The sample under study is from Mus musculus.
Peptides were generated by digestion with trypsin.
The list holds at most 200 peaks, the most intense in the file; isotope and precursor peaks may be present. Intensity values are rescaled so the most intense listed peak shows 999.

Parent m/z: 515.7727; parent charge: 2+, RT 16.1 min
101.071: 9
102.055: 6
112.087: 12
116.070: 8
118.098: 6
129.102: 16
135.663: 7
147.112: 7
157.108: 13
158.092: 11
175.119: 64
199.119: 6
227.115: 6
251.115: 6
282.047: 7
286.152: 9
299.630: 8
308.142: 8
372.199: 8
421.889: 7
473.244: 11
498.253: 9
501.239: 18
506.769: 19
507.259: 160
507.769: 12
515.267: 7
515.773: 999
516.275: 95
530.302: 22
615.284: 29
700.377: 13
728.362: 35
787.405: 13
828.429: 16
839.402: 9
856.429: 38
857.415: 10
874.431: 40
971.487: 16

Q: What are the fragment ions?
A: 101.071 (Imm-Q) | 102.055 (Imm-E) | 112.087 (Imm-R-NH3) | 157.108 (y1-H2O) | 158.092 (y1-NH3) | 175.119 (y1) | 227.115 (b2-NH3) | 286.152 (y2-NH3) | 299.630 (b5-NH3++) | 308.142 (b5++) | 372.199 (b3) | 473.244 (a4) | 501.239 (b4) | 506.769 (p-H2O++) | 507.259 (p-NH3++) | 515.773 (p++) | 516.275 (p++ isotope) | 530.302 (y4) | 615.284 (b5) | 700.377 (a6) | 728.362 (b6) | 787.405 (y6) | 828.429 (a7) | 839.402 (b7-NH3) | 856.429 (b7) | 857.415 (y7-NH3) | 874.431 (y7)

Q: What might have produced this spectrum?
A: RSQENLQR
Confidence in the match: almost certain, 99%

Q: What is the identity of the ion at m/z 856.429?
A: The ion observed at m/z 856.429 is b7. It represents the first 7 residues (RSQENLQ), charge 1+.